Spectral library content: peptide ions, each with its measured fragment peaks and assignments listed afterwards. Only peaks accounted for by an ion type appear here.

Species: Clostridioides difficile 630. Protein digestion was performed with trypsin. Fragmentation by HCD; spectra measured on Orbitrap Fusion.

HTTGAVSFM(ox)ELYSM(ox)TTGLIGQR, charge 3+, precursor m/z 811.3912
	(175.119, 93) [y1]
	(228.134, 43) [internal GAV]
	(230.113, 49) [internal TGA]
	(239.114, 28) [b2]
	(360.200, 100) [y3]
	(468.222, 26) [b5]
	(473.283, 60) [y4]
	(474.712, 25) [b9^2]
	(567.286, 65) [b6]
	(586.362, 21) [y5]
	(636.312, 49) [b7-18]
	(643.384, 79) [y6]
	(654.322, 42) [b7]
	(744.440, 93) [y7]
	(783.391, 34) [b8-18]
	(801.390, 45) [b8]
	(845.480, 78) [y8]
	(928.526, 35) [y9-64]
	(992.529, 37) [y9]
	(1077.475, 78) [b10]
	(1079.532, 54) [y10]
	(1126.550, 30) [b11-64]
	(1190.543, 45) [b11]
	(1242.625, 50) [y11]
Estimated probability: 0.99

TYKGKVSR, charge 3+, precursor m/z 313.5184
	(158.093, 11) [y1-17]
	(169.098, 10) [internal VS-18]
	(175.119, 38) [y1]
	(186.123, 25) [internal KG]
	(187.108, 8) [internal VS]
	(237.124, 21) [a2]
	(245.126, 12) [y2-17]
	(262.151, 28) [y2]
	(285.193, 8) [internal GKV]
	(329.204, 10) [y6-17^2]
	(337.720, 11) [y6^2]
	(343.207, 6) [y3-18]
	(361.220, 31) [y3]
	(372.226, 16) [internal GKVS]
	(489.317, 12) [y4]
	(528.325, 5) [y5-18]
	(546.336, 100) [y5]
	(674.433, 12) [y6]
Estimated probability: 0.99